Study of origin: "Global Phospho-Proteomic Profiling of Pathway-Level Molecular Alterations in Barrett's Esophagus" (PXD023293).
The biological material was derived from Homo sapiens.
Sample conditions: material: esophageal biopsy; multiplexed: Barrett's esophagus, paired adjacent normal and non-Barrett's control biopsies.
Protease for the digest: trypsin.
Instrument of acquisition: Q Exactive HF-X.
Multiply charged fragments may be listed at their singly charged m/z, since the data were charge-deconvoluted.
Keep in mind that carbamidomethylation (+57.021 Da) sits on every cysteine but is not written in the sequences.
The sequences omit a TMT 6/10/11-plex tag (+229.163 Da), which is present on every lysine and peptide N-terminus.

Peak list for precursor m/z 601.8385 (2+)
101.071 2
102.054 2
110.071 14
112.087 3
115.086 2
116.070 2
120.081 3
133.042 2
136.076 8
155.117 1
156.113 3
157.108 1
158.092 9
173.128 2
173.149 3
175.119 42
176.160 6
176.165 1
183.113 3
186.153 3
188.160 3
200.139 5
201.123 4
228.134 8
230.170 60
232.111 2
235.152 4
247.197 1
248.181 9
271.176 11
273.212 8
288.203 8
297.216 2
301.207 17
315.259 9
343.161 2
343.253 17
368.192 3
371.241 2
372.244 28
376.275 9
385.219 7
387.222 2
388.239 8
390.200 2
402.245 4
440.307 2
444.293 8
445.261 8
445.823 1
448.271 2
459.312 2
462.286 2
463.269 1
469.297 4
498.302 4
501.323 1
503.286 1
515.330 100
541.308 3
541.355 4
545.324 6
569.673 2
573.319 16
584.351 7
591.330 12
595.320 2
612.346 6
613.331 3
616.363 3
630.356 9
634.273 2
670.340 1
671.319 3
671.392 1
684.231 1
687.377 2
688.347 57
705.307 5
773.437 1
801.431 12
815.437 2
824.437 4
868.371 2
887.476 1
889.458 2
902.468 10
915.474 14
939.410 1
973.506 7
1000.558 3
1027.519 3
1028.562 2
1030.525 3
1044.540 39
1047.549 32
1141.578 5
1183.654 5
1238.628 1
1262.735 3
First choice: ASGQN(deam)LNLR
Certainty: confident, 99%
Modifications: deamidation on N5 | Elemental formula: C47[13C]4H88N15[15N]O17 | Monoisotopic mass: 1201.6618 Da | Mass error: +0.5 ppm | Bond coverage: 8 of 8 | Protein: Protein-glutamine gamma-glutamyltransferase K (TGM1, P22735) | Position in protein: 200-208 | Precursor neutral mass: 1201.662 Da
What each peak is: y1 175.119, y2 288.203, y3 402.245, y4 515.330, y5 630.356, y7 815.437, y8 902.468, b1 301.207, b2 388.239, b3 445.261, b4 573.319, b5 688.347, b6 801.431, b7 915.474, b8 1028.562, y1-H2O 157.108, y1-NH3 158.092, y2-NH3 271.176, y3-NH3 385.219, y4-NH3 498.302, y5-NH3 613.331, b5-H2O 670.340, b5-NH3 671.319, a1 273.212, a4 545.324, a6 773.437, a7 887.476, a8 1000.558, internal-LN-CO 200.139, internal-LN 228.134, internal-N(deam)LN 343.161, immonium Q 101.071, immonium R-NH3 112.087, intact tag 230.170